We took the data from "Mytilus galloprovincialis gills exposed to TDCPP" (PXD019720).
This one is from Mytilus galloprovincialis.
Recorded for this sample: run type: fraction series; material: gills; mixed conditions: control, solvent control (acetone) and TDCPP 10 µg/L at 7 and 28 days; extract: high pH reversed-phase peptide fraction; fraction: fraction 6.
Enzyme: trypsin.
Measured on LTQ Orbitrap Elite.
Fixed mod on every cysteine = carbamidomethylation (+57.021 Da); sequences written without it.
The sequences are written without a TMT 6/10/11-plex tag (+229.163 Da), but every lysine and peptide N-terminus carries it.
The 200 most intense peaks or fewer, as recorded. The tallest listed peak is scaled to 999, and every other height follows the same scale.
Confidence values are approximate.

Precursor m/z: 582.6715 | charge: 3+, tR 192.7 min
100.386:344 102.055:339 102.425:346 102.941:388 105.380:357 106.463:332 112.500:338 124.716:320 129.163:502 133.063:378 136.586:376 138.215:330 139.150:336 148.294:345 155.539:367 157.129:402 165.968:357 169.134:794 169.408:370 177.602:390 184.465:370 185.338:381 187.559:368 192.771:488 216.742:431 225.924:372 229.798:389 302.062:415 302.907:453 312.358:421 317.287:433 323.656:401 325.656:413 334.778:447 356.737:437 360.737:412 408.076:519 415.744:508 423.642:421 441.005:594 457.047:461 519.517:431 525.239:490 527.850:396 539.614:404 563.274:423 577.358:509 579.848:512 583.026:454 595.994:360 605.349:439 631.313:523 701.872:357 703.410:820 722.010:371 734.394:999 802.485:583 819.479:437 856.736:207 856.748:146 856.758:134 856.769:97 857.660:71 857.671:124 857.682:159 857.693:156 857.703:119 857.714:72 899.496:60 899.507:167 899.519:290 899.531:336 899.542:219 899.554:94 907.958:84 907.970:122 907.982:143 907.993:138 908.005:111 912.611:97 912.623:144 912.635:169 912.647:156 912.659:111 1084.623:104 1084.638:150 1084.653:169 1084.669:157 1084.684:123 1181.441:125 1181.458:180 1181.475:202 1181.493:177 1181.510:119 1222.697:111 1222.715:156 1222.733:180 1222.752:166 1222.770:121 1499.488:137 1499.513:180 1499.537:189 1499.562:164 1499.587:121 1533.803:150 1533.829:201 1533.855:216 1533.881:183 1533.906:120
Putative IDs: {"DLFEIPVTGLGVTR": "probable"}
Formula: C77[13C]4H133N18[15N]O23
Calculated monoisotopic mass: 1744.9926 Da
Error: +0.0 ppm
Backbone bonds with an ion: 5 of 13
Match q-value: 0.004
Organism: Mytilus galloprovincialis
Measured neutral mass: 1744.993 Da
Stretches of unproven order: D1-F3, T8-R14
Peaks accounted for: 734.39 = b4 | 703.41 = y7 | 802.49 = y8 | 577.36 = a3 | 605.35 = b3 | 102.06 = immonium E | 899.53 = y9